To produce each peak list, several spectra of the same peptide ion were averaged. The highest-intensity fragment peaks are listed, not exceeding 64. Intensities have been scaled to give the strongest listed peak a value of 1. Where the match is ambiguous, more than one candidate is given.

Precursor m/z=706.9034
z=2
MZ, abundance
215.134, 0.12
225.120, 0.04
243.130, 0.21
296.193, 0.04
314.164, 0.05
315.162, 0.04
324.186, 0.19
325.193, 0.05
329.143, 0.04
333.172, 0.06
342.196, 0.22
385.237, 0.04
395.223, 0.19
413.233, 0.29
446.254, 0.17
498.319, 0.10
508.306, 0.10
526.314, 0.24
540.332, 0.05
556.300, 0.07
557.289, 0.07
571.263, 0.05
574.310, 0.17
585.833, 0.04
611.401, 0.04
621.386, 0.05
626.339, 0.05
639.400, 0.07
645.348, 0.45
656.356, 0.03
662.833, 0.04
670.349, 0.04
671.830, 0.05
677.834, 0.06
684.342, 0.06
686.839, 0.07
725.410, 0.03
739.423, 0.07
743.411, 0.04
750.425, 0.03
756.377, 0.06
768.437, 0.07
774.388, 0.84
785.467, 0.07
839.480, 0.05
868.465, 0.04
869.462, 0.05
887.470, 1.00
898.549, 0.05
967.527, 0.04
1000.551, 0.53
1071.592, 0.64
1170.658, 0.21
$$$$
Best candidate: ELVALLEAQLEGK
Probability correct: 99%
Runners-up: none
Modifications: none; Theoretical neutral mass: 1411.7922 Da; Explained intensity: 89%; Residues whose order the peaks leave open: E1-L2, E11-K13
Assignments:
333.172 → y3
446.254 → y4
574.310 → y5
645.348 → y6
774.388 → y7
887.470 → y8
1000.551 → y9
1071.592 → y10
1170.658 → y11
585.833 → y11(2+)
243.130 → b2
342.196 → b3
413.233 → b4
526.314 → b5
639.400 → b6
768.437 → b7
839.480 → b8
967.527 → b9
315.162 → y3-18
556.300 → y5-18
557.289 → y5-17
756.377 → y7-18
869.462 → y8-18
225.120 → b2-18
324.186 → b3-18
395.223 → b4-18
508.306 → b5-18
621.386 → b6-18
750.425 → b7-18
215.134 → a2
385.237 → a4
498.319 → a5
611.401 → a6
314.164 → internal LEA
329.143 → internal EAQ
325.193 → b3-18 13C

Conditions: organism=Zea mays. Fragmentation technique: CID.